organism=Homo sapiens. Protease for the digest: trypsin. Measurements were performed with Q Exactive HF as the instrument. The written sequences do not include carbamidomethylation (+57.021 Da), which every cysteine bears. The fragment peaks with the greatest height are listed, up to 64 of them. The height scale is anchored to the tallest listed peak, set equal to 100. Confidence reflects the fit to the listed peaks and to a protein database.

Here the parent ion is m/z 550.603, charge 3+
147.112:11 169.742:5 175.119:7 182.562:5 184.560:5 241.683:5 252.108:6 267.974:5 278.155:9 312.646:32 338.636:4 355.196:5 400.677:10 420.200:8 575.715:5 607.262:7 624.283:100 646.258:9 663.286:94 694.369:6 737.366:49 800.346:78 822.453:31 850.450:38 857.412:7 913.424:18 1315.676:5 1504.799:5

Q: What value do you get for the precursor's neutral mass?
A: Subtract 1.00728 from the m/z and multiply the result by 3: 1648.787 Da.

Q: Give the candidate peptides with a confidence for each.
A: RTHNDIIHNENMR
Assignment confidence: 0.99

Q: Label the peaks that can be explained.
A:
ion	m/z
y1+	175.119
y3+	420.200
y5+	663.286
y6+	800.346
y6++	400.677
y7+	913.424
b5+	624.283
b5++	312.646
b6+	737.366
b7+	850.450
y5-NH3+	646.258
b5-NH3+	607.262
a7+	822.453
internal-HN	252.108